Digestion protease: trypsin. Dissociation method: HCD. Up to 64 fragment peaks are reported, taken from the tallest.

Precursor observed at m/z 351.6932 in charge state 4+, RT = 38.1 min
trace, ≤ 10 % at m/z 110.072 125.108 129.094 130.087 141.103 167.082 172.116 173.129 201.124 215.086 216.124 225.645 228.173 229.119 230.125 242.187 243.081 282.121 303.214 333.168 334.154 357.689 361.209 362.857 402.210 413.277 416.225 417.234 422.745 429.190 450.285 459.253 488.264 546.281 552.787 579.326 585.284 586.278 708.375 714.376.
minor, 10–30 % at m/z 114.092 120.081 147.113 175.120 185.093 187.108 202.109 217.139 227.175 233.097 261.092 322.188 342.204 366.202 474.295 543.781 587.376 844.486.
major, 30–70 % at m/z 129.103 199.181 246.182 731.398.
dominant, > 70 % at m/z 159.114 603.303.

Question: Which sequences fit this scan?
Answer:
#1 LSVEMIKGSHFR - secure

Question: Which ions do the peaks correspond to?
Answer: imm. H (110.072) | imm. F (120.081) | a2 (173.129) | y1 (175.120) | b2 (201.124) | y3++ (230.125) | int(GSH) (282.121) | y2 (322.188) | y6-NH3++ (357.689) | y6++ (366.202) | y7++ (422.745) | int(GSHF) (429.190) | y3 (459.253) | y8++ (488.264) | y9-H2O++ (543.781) | y4 (546.281) | y9++ (552.787) | y5-NH3 (586.278) | y5 (603.303) | y6-NH3 (714.376) | y6 (731.398) | y7 (844.486)